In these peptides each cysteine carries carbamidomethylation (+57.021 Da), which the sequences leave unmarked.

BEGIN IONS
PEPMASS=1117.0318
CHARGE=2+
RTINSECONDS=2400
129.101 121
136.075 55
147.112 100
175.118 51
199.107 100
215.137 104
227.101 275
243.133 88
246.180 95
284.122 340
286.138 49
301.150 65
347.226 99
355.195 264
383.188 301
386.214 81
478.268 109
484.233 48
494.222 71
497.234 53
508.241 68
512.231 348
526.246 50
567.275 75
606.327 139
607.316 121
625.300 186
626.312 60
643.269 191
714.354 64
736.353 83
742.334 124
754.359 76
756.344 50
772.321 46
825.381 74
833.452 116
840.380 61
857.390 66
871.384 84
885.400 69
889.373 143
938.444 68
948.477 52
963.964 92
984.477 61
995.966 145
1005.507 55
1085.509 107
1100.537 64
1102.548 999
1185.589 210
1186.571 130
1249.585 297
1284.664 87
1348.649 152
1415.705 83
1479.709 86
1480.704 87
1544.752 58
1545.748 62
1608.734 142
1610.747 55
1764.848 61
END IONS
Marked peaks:
147.112,y1
246.180,y2
347.226,y3
478.268,y4
606.327,y5
833.452,y7
948.477,y8
1005.507,y9
1102.548,y10
1249.585,y11
625.300,y11++
1348.649,y12
1479.709,y13
1608.734,y14
1764.848,y16
995.966,y18++
243.133,b2
526.246,b5
754.359,b7
885.400,b8
984.477,b9
129.101,y1-H2O
1085.509,y10-NH3
1185.589,y11-CH4SO
1284.664,y12-CH4SO
1415.705,y13-CH4SO
938.444,y17-H2O++
963.964,y18-CH4SO++
508.241,b5-H2O
607.316,b6-H2O
736.353,b7-H2O
215.137,a2
199.107,int. PE-CO
227.101,int. PE
284.122,int. PEG
286.138,int. EGV
383.188,int. PEGV
497.234,int. PGDNI
512.231,int. PEGVE
643.269,int. PEGVEM
1480.704,y13 13C
Assignment: ELPEGVEMVM[+15.9949]PGDNIQMTVK (very high, 99%)
Formula: C94H157N23O33S3 | Calculated monoisotopic mass: 2232.0476 Da | Bond coverage: 16 of 19 | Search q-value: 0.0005 | Peptide ends: one end was not made by the enzyme | Order not shown by the fragments: E1-L2, P3-E4, N14-I15

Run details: Conditions of this sample: organism: human gut metagenome; material: feces (ex vivo cultured gut microbiota). Digestion protease: trypsin. Which instrument and fragmentation? Orbitrap Exploris 480 and HCD.